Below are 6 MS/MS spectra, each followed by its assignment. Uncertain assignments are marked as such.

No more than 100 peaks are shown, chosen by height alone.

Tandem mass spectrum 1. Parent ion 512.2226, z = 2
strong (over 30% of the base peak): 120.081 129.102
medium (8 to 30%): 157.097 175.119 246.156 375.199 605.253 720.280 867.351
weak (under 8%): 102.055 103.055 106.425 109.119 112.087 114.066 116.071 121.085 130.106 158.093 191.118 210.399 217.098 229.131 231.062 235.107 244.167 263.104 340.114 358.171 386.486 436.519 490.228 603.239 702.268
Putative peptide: FDVQDDER
Match probability: 0.65
Other contenders: something unlisted (confidence 0.35)
Matched peaks: 102.055 (E immonium); 112.087 (R-NH3 immonium); 120.081 (F immonium); 121.085 (F immonium+i); 158.093 (y1-NH3); 175.119 (y1); 231.062 (int. DD); 235.107 (a2); 263.104 (b2); 490.228 (b4); 605.253 (b5); 702.268 (b6-H2O); 720.280 (b6)

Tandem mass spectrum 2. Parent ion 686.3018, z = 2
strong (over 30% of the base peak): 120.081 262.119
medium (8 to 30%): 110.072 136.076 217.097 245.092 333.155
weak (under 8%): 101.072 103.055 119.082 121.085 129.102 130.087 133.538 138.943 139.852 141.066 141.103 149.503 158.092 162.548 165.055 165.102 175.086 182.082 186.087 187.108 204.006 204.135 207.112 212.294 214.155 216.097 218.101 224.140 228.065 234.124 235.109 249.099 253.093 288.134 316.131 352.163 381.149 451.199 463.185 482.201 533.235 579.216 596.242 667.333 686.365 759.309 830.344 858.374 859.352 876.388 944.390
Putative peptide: FNAYNTQHDVY
Match probability: 0.75
Other contenders: something unlisted (confidence 0.25)
Matched peaks: 101.072 (Q immonium); 110.072 (H immonium); 120.081 (F immonium); 121.085 (F immonium+i); 136.076 (Y immonium); 158.092 (int. NA-CO); 182.082 (y1); 186.087 (int. NA); 207.112 (int. AY-CO); 216.097 (int. NT); 234.124 (a2); 235.109 (int. AY); 245.092 (b2-NH3); 253.093 (int. HD); 262.119 (b2); 316.131 (b3-NH3); 333.155 (b3); 352.163 (int. HDV); 482.201 (int. TQHD); 533.235 (y4); 858.374 (y7-H2O); 859.352 (y7-NH3); 876.388 (y7)

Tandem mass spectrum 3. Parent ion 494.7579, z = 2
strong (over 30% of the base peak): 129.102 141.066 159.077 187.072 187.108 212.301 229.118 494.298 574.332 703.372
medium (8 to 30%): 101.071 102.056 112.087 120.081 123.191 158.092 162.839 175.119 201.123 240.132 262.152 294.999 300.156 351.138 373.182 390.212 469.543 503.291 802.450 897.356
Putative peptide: ADVEALQSR
Match probability: 0.99
Other contenders: -
Matched peaks: 101.071 (Q immonium); 102.056 (E immonium); 112.087 (R-NH3 immonium); 158.092 (y1-NH3); 159.077 (a2); 175.119 (y1); 187.072 (b2); 201.123 (int. VE-CO); 229.118 (int. VE); 262.152 (y2); 300.156 (int. VEA); 373.182 (y3-NH3); 390.212 (y3); 503.291 (y4); 574.332 (y5); 703.372 (y6); 802.450 (y7)

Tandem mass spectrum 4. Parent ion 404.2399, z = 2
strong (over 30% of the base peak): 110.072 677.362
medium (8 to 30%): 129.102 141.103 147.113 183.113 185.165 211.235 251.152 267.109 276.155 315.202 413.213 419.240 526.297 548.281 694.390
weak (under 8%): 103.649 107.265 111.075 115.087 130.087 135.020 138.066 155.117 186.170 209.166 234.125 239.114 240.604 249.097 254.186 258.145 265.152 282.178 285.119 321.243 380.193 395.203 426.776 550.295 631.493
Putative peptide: unidentified

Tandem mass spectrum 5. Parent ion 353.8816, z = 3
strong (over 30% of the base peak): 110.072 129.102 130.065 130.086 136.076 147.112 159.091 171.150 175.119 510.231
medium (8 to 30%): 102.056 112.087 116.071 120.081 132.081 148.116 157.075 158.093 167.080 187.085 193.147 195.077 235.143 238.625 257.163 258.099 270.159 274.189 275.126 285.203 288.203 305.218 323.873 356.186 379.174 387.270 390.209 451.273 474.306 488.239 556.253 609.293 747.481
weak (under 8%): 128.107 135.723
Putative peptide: unassigned

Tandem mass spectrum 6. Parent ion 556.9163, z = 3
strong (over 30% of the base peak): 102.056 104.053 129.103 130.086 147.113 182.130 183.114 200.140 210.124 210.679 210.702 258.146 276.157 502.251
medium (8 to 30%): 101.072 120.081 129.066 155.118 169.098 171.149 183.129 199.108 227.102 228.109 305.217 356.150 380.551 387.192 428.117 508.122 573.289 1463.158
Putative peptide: no peptide assigned

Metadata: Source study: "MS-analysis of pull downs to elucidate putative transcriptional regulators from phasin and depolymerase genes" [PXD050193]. The sample was prepared from Cupriavidus necator H16. Protease for the digest: trypsin. Source instrument: Q Exactive HF. These are deconvoluted peaks, so an ion of higher charge, the precursor included, can appear at its 1+ m/z.